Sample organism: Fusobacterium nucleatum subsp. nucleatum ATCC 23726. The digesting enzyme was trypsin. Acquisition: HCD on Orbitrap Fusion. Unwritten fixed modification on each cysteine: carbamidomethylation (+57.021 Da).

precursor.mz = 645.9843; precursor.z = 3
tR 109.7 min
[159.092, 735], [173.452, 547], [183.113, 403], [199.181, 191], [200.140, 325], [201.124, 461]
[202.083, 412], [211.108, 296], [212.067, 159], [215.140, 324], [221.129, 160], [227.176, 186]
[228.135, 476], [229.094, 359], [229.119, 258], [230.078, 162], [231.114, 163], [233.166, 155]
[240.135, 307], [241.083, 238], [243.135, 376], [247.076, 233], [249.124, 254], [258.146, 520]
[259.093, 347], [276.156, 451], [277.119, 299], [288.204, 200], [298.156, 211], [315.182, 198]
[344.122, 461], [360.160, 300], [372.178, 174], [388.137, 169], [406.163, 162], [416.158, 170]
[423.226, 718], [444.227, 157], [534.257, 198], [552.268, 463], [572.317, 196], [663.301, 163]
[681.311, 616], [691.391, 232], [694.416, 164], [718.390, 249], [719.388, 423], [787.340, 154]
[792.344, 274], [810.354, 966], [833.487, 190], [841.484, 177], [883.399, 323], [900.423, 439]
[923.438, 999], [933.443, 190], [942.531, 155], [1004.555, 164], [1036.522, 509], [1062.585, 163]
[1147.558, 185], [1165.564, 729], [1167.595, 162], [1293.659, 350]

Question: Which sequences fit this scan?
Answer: INNDWKEILEEEFEK 99%

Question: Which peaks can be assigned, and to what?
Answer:
immonium W	159.092
int(IL-CO)	199.181
a2	200.140
int(ND-CO)	202.083
b2-NH3	211.108
int(EI-CO)	215.140
int(IL)	227.176
b2	228.135
int(NN)	229.094
int(ND)	230.078
int(EE-H2O)	241.083
int(EI)	243.135
int(EF-CO)	249.124
y2-H2O	258.146
int(EE)	259.093
y2	276.156
int(EF)	277.119
int(WK)	315.182
int(NND)	344.122
int(LEE)	372.178
int(EEE)	388.137
int(EEF)	406.163
int(NDW)	416.158
y3	423.226
int(WKE)	444.227
y4-H2O	534.257
y4	552.268
y5-H2O	663.301
y5	681.311
y6-H2O	792.344
y6	810.354
b7-NH3	883.399
b7	900.423
y7	923.438
y8	1036.522
y9-H2O	1147.558
y9	1165.564
y10	1293.659

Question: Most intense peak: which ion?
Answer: What appears at m/z 923.438 is y7, namely the last 7 residues (LEEEFEK), charge 1+.

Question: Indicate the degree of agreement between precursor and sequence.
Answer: Theoretical m/z 645.9827; mass error +2.5 ppm.